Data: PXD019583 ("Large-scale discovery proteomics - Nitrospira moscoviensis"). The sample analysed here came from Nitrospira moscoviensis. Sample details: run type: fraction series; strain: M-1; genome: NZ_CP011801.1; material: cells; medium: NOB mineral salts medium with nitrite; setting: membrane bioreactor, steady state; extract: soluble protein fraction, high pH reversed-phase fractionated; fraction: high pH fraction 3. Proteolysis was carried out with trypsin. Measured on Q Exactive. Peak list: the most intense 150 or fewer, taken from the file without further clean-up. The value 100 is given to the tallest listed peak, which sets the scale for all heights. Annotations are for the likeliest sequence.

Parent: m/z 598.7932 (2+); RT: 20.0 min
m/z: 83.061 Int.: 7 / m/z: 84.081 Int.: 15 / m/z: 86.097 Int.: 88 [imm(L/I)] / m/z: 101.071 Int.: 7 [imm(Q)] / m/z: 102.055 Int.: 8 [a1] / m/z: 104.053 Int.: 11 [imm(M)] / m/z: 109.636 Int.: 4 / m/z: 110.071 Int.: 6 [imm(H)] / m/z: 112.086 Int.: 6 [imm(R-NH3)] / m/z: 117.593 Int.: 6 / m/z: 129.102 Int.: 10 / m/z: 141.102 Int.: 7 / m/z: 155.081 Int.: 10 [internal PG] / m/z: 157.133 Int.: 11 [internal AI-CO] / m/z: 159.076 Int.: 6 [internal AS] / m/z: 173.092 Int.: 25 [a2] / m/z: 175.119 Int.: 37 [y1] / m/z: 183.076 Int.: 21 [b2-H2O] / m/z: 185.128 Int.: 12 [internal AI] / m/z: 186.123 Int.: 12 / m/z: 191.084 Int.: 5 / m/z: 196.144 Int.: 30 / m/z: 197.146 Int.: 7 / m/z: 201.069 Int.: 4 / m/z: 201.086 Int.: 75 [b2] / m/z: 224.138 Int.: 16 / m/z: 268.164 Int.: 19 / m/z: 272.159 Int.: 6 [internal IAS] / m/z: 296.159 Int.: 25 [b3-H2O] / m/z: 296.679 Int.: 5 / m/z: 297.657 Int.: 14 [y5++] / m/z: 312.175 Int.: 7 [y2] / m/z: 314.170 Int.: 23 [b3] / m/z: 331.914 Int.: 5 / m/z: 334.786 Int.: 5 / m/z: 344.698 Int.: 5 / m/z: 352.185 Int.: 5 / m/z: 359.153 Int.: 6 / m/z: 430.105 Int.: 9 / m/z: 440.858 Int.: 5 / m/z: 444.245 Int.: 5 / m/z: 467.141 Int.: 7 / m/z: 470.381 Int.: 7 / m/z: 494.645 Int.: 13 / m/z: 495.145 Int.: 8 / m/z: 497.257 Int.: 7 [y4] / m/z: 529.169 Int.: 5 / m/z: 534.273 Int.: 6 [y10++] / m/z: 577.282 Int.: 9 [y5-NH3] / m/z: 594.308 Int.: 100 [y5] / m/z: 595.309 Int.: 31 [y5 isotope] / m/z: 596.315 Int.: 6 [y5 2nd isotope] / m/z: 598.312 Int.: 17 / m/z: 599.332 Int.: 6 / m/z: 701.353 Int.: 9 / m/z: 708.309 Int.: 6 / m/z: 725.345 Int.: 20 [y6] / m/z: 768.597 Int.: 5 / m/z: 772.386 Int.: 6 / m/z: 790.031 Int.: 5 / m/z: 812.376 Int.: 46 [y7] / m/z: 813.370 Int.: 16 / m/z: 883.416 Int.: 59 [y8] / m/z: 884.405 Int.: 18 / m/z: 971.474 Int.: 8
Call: EAIASMPGQHR (99%)
Modified residues: none
Chemical formula: C49H81N17O16S
Calculated mass: 1195.5768 Da
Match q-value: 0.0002
Source protein: Delta-aminolevulinic acid dehydratase (hemB, A0A0K2GB49)
Organism: Nitrospira moscoviensis
Order not shown by the fragments: G8-Q9